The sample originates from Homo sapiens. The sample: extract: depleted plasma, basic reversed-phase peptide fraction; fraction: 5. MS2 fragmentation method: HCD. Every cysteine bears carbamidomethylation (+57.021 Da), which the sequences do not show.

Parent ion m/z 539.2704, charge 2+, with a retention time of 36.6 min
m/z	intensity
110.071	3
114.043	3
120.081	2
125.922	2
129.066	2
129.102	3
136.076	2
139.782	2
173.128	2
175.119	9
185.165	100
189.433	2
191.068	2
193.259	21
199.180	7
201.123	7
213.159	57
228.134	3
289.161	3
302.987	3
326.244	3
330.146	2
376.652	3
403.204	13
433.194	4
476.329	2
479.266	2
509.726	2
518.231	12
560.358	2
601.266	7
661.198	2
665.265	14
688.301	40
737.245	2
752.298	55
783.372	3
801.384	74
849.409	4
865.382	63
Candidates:
1. IVLSM[+15.9949]DNNR, almost certain
PTMs: oxidation on M5
Formula: C43H76N14O16S
Calculated monoisotopic mass: 1076.5284 Da
Mass error: -2.0 ppm
Intensity explained: 86%
Species: Homo sapiens
Neutral mass: 1076.526 Da
Order not shown by the fragments: I1-V2
Fragment assignments:
* 173.13 = int(LS-CO)
* 175.12 = y1
* 185.17 = a2
* 201.12 = int(LS)
* 213.16 = b2
* 289.16 = y2
* 326.24 = b3
* 376.65 = y6^2
* 403.20 = y3
* 433.19 = y7^2
* 518.23 = y4
* 601.27 = y5-CH4SO
* 665.27 = y5
* 688.30 = y6-CH4SO
* 752.30 = y6
* 801.38 = y7-CH4SO
* 865.38 = y7